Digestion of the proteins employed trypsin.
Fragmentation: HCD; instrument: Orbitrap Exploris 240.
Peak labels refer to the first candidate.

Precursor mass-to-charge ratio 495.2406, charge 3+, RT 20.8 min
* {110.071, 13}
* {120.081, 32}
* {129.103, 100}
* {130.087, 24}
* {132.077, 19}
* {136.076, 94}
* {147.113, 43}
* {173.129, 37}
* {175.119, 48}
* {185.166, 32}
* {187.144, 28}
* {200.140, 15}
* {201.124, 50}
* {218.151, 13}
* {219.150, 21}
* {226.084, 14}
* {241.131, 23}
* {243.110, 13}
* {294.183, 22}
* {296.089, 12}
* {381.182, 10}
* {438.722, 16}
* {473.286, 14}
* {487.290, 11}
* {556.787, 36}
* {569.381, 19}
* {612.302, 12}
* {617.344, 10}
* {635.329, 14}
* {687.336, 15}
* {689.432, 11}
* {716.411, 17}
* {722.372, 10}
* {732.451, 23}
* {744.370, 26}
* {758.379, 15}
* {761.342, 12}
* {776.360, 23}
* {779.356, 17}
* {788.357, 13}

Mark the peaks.
147.113 (y1), 294.183 (y2), 687.336 (y5), 758.379 (y6), 556.787 (y9^2), 243.110 (b2), 129.103 (y1-H2O), 130.087 (y1-NH3), 612.302 (y10-H2O^2), 226.084 (b2-NH3), 120.081 (F immonium), 136.076 (Y immonium)

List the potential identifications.
* NQEPEKAYTEFK - confident

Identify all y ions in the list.
y1, y2, y5, y6 and y9.